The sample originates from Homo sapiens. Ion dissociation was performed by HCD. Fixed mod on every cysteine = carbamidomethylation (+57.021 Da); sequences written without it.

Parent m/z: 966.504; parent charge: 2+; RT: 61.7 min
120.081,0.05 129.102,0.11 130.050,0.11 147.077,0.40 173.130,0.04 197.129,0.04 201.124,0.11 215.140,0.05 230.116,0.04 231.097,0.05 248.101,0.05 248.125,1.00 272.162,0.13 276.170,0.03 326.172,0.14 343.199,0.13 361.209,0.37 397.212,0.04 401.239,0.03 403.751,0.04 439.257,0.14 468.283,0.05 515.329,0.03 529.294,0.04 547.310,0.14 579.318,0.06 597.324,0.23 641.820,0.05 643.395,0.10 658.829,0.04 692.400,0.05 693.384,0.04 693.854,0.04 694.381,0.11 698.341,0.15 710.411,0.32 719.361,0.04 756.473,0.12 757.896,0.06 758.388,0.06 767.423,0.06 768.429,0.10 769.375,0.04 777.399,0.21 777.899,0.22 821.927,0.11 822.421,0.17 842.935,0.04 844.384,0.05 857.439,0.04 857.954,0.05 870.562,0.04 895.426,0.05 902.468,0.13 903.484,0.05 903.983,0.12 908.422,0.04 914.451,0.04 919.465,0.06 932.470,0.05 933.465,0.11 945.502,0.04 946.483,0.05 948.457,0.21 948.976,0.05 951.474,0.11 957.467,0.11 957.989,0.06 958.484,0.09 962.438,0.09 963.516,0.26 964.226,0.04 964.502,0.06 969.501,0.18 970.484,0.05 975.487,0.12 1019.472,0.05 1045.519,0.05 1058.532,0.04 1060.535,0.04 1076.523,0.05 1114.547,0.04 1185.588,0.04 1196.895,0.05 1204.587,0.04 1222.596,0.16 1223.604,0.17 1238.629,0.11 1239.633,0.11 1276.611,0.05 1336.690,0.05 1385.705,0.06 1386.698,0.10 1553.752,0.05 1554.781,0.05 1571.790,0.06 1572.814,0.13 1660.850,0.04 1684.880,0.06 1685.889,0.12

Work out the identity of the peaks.
147.077 y1 +Q; 248.125 y2 +T; 361.209 y3 +L; 547.310 y5 +SV; 694.381 y6 +F; 963.516 y9 +PTA; 1222.596 y12 +GSD; 1660.850 y16; 201.124 b2 +SI; 272.162 b3 +A; 468.283 b5 +PV; 597.324 b6 +E; 710.411 b7 +I; 1238.629 b13; 1385.705 b14 +F; 1571.790 b16 +SV; 1684.880 b17 +L; 130.050 y1-NH3; 230.116 y2-H2O; 231.097 y2-NH3; 343.199 y3-H2O; 529.294 y5-H2O; 945.502 y9-H2O; 946.483 y9-NH3; 1060.535 y10-H2O; 1204.587 y12-H2O; 579.318 b6-H2O; 692.400 b7-H2O; 951.474 b10-H2O; 173.130 a2; 957.989 prec-NH3(2+); 197.129 PV internal; 215.140 LT internal; 326.172 PVE internal; 397.212 APVE internal; 401.239 SVLT internal; 439.257 PVEI internal; 120.081 immonium F; 958.484 prec-NH3(2+)+i; 1223.604 y12+i; 1239.633 b13+i

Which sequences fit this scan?
SIAPVEIGSDPTAFSVLTQ, secure, 99%